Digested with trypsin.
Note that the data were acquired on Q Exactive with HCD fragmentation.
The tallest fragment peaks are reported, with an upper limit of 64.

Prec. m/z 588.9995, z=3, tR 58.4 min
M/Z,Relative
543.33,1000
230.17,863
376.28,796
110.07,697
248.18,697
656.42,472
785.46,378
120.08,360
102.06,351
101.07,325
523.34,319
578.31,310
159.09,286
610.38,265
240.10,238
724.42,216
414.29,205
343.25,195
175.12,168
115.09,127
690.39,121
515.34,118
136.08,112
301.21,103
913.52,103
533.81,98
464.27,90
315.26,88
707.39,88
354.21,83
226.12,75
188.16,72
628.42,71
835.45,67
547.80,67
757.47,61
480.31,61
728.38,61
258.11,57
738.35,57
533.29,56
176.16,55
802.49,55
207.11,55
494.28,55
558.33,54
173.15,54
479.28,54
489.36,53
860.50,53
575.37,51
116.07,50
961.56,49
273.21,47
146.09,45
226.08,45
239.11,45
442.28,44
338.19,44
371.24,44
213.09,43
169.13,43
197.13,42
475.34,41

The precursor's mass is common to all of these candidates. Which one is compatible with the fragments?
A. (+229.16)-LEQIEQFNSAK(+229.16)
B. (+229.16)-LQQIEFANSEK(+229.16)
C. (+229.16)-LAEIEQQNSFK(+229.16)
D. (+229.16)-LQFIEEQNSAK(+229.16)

C ((+229.16)-LAEIEQQNSFK(+229.16)). b and y ions with a match: 2 for A, 2 for B, 10 for C and 3 for D.

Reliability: 99%
Interpreted peaks:
| m/z | ion |
|---|---|
| 376.28 | y1+ |
| 523.34 | y2+ |
| 610.38 | y3+ |
| 724.42 | y4+ |
| 343.25 | b1+ |
| 414.29 | b2+ |
| 543.33 | b3+ |
| 656.42 | b4+ |
| 785.46 | b5+ |
| 913.52 | b6+ |
| 707.39 | y4-NH3+ |
| 835.45 | y5-NH3+ |
| 315.26 | a1+ |
| 515.34 | a3+ |
| 628.42 | a4+ |
| 757.47 | a5+ |
| 240.10 | internal EQ-H2O |
| 258.11 | internal EQ |
| 101.07 | imm Q |
| 102.06 | imm E |
| 120.08 | imm F |
| 230.17 | intact tag |